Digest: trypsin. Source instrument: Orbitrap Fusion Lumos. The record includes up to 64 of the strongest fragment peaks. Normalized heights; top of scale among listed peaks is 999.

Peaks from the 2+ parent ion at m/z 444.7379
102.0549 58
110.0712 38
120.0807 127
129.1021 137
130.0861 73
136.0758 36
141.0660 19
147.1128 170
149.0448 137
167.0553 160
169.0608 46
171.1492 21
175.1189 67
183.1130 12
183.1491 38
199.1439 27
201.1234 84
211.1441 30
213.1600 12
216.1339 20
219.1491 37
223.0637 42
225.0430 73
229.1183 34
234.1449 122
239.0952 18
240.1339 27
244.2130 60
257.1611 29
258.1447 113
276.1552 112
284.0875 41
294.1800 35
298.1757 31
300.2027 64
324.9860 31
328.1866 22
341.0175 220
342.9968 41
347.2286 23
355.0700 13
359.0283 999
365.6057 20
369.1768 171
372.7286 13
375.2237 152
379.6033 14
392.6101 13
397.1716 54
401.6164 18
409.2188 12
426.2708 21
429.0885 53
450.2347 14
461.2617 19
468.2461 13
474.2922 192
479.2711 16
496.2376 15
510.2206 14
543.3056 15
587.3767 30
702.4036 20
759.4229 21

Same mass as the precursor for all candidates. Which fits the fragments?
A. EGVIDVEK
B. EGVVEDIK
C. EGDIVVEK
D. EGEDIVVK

The peptide is EGDIVVEK (C). b and y ions matched in the spectrum: 5 for A, 4 for B, 7 for C and 3 for D.

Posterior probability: 0.99
Peak identities: a1 (102.0549), y1-H2O (129.1021), y1-NH3 (130.0861), y1 (147.1128), b2-H2O (169.0608), y2-H2O (258.1447), y2 (276.1552), b3-H2O (284.0875), int. DIV (328.1866), y3 (375.2237), b4-H2O (397.1716), y4 (474.2922), b5-H2O (496.2376), y5 (587.3767), y6 (702.4036), y7 (759.4229)